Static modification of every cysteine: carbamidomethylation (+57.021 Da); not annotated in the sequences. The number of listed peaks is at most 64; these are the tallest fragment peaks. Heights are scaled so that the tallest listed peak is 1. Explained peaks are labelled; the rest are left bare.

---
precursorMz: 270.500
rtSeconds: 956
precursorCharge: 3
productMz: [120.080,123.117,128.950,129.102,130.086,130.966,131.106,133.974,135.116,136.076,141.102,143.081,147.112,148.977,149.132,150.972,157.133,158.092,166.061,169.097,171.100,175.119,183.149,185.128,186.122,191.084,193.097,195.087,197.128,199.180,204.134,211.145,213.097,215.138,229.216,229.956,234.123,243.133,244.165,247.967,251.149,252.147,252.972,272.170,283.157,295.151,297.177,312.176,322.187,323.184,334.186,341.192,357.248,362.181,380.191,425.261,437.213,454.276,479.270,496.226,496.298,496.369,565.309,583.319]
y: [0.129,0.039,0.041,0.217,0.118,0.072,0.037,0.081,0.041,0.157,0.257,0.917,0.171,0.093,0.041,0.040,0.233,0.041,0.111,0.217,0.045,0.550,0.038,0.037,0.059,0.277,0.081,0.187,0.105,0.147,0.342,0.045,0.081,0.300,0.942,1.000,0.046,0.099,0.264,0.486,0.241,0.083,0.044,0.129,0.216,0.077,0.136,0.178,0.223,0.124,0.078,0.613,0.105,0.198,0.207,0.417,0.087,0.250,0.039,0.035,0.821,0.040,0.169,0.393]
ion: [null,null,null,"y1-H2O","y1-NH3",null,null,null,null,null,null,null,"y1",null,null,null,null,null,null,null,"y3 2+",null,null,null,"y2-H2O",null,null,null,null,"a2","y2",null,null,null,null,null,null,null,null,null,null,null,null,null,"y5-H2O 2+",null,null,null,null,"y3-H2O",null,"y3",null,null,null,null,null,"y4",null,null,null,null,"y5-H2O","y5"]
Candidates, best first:
1) LIEIHGK, probability 99%
Modified residues: none
Calculated mass: 808.4807 Da
Bond coverage: 5 of 6
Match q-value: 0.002

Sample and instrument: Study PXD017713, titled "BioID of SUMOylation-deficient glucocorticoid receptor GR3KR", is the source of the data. Sampled organism(s): Homo sapiens. Conditions of this sample: strain: Flp-In 293 T-REx; material: cells; genotype: BirA*-GR3KR SUMOylation-deficient glucocorticoid receptor (K277,293,703R), tetracycline-inducible; treatment: dexamethasone; time: 6 h; extract: Strep-Tactin biotin pull-down. Proteins were subjected to digestion with trypsin. Recorded with HCD fragmentation (instrument: LTQ Orbitrap Elite).